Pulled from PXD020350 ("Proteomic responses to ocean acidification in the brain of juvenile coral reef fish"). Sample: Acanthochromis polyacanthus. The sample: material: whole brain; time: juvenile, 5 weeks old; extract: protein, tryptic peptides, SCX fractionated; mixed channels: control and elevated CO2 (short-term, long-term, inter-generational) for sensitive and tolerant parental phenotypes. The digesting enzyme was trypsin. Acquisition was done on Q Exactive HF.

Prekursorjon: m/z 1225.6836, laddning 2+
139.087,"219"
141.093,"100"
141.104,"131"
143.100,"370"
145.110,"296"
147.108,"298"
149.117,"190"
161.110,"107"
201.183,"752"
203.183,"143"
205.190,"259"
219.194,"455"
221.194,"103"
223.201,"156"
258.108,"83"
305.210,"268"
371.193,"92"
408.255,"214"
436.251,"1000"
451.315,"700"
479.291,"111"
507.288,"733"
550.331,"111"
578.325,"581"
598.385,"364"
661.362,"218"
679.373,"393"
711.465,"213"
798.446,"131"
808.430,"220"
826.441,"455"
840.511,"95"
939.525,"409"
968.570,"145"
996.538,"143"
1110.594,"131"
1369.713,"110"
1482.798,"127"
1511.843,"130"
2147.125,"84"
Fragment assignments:
mz,ion
451.315,y1 +K[+304.2054]
598.385,y2 +F
711.465,y3 +L
840.511,y4 +E
968.570,y5 +Q
1511.843,y11
436.251,b1 +[+304.2054]-M
507.288,b2 +A
578.325,b3 +A
679.373,b4 +T
826.441,b5 +F
939.525,b6 +I
996.538,b7 +G
1110.594,b8 +N
1369.713,b11 +STA
1482.798,b12 +I
661.362,b4-H2O
808.430,b5-H2O
408.255,a1
479.291,a2
550.331,a3
798.446,a5
258.108,internal QE
371.193,internal IQE
305.210,whole tag
Leading candidate: [+304.2054]-MAATFIGNSTAIQELFK[+304.2054] - 99%
Matched intensity: 66%; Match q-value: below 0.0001; Measured neutral mass: 2449.353 Da